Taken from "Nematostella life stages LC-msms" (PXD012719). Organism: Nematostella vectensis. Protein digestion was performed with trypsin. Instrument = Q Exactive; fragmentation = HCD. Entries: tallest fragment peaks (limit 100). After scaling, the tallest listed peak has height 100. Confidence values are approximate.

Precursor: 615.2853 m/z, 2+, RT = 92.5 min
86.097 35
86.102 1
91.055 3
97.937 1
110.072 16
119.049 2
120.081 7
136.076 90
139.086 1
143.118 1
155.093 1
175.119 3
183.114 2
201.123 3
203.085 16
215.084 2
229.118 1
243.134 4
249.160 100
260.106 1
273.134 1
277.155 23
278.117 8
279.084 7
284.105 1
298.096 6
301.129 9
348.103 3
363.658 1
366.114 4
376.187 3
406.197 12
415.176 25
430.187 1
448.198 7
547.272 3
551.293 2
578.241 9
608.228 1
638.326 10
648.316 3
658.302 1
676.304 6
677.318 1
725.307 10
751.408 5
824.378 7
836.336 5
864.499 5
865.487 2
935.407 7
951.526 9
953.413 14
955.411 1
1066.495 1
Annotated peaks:
278.117: y(2) +C(cam)V
415.176: y(3) +H
578.241: y(4) +Y
725.307: y(5) +F
824.378: y(6) +V
953.413: y(7) +E
1066.495: y(8) +I
277.155: b(2) +YI
406.197: b(3) +E
260.106: y(2)-H2O
935.407: y(7)-H2O
249.160: a(2)
201.123: internal-EV-CO
229.118: internal-EV
243.134: internal-IE
273.134: internal-YH-CO
298.096: internal-HC(cam)
301.129: internal-YH
376.187: internal-EVF
448.198: internal-FYH
608.228: internal-FYHC(cam)
86.097: imm. L/I
110.072: imm. H
120.081: imm. F
136.076: imm. Y
Top candidate: YIEVFYHC(cam)V, firm
Modified residues: carbamidomethylation on C8
Monoisotopic mass: 1228.5587 Da
Error: -2.1 ppm
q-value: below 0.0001
Source protein: SUEL-type lectin domain-containing protein (NEMVEDRAFT_v1g111951, A7SB49)
Position in protein: 292-300